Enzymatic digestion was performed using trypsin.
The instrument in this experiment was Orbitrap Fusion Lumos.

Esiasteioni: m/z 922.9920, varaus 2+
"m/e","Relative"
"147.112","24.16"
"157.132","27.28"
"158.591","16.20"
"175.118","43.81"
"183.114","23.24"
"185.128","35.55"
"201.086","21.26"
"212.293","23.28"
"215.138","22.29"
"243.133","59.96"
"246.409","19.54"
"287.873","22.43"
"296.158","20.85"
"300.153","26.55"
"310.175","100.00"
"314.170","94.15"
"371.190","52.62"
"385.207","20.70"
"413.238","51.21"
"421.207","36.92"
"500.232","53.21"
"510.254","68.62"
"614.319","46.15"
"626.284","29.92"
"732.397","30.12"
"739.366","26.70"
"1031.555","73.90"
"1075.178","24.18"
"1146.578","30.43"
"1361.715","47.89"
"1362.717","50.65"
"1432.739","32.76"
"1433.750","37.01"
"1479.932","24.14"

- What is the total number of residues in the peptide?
  16 residues.

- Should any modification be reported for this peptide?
  Modifications to report: none.

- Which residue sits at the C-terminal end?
  R, that is, arginine.

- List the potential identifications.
  - LEAVASKDWLTNKVDR	confident, 99%

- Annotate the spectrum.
  * 175.12 = y1
* 201.09 = int EA
* 215.14 = a2
* 243.13 = b2
* 296.16 = b3-H2O
* 300.15 = int EAV
* 314.17 = b3
* 371.19 = int EAVA
* 413.24 = b4
* 614.32 = y5-NH3
* 732.40 = y6
* 1031.56 = y8
* 1146.58 = y9
* 1361.72 = y11
* 1362.72 = y11 isotope
* 1432.74 = y12
* 1433.75 = y12 isotope

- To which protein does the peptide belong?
  Phosphoribosylformylglycinamidine synthase (purL, A5FAQ1), residues 589 to 604.

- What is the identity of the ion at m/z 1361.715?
  The peak at m/z 1361.715 is assigned to y11, which represents the last 11 residues (SKDWLTNKVDR), charge 1+.

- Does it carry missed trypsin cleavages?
  2 missed, following K7 and K13.

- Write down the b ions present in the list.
  b2, b3 and b4.